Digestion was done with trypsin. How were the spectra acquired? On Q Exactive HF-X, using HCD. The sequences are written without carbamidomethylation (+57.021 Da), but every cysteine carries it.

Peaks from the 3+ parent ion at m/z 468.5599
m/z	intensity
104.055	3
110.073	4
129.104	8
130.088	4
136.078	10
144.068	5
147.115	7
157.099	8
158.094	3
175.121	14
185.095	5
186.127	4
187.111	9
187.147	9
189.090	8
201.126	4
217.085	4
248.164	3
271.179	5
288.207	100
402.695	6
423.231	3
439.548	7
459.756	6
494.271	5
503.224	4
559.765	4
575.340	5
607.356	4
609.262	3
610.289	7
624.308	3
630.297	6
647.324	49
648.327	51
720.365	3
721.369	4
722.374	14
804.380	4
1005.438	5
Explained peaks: y1 at 147.115 | y2 at 248.164 | y5 at 624.308 | y8 at 1005.438 | y8++ at 503.224 | y9++ at 559.765 | y10++ at 610.289 | y11+++ at 439.548 | b2 at 185.095 | y1-H2O at 129.104 | y1-NH3 at 130.088 | a2 at 157.099 | immonium H at 110.073
Suggested sequence: SPTIDEHDFNTK (0.90)
Modifications: none
Formula: C60H90N16O23
Calculated monoisotopic mass: 1402.6365 Da
Precursor error: +15.2 ppm
Backbone bonds with an ion: 7 of 11
Species: Brochothrix thermosphacta
Neutral mass: 1402.658 Da
Order not shown by the fragments: D5-H7, D8-N10